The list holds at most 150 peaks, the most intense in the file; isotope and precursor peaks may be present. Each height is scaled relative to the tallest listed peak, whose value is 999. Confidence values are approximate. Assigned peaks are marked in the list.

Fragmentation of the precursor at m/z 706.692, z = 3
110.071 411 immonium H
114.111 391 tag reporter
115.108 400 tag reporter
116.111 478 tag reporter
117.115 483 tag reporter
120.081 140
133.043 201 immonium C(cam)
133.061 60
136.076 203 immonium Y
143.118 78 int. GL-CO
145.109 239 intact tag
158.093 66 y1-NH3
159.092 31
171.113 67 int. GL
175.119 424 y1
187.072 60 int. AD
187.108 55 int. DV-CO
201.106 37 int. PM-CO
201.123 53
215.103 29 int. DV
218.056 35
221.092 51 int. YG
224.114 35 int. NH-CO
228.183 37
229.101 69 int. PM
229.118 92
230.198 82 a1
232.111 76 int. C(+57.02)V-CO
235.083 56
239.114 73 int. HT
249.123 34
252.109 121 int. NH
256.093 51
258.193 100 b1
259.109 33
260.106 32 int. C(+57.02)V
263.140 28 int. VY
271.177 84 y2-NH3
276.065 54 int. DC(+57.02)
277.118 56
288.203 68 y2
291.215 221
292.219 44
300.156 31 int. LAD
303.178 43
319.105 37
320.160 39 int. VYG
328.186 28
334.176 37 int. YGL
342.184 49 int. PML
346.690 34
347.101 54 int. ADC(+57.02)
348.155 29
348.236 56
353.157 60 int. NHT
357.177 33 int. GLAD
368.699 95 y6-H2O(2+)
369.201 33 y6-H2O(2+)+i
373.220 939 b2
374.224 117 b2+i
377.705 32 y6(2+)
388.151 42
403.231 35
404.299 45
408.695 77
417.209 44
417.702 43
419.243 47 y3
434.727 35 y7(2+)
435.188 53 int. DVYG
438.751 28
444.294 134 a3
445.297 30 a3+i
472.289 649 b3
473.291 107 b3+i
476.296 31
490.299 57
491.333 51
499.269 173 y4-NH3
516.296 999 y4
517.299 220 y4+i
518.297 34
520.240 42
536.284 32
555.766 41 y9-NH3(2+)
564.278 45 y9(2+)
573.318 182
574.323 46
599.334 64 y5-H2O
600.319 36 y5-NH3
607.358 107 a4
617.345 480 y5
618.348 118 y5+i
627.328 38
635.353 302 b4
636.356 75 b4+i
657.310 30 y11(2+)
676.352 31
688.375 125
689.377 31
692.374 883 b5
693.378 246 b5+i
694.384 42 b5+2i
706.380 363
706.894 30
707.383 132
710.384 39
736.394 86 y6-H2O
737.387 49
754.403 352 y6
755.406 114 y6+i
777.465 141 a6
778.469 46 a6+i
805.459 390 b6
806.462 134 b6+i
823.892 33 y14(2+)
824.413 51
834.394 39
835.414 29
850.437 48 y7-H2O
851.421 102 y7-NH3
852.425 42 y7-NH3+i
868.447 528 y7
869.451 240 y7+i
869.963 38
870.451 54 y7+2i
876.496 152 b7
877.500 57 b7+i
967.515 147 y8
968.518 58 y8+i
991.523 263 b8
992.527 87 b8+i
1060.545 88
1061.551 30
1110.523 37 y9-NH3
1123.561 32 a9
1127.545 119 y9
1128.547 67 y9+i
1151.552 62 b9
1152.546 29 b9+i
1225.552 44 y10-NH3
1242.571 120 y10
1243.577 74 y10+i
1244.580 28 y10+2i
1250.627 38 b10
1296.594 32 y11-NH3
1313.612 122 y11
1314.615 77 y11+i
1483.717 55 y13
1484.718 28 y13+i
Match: (+144.10)-LDVYGLADC(+57.02)VNHTPMLR (99%)
Monoisotopic mass: 2117.0520 Da | Share of listed intensity explained: 83% | Backbone bonds with an ion: 16 of 16 | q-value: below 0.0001 | Protein's organism: Mus musculus | Residues the ladder does not order: none

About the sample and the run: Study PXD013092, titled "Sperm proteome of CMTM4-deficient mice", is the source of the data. Sampled organism(s): Mus musculus. Sample details: material: sperm; itraq mix: Cmtm4 knockout and wild type. Digestion of the proteins employed trypsin. MS/MS acquired on Q Exactive.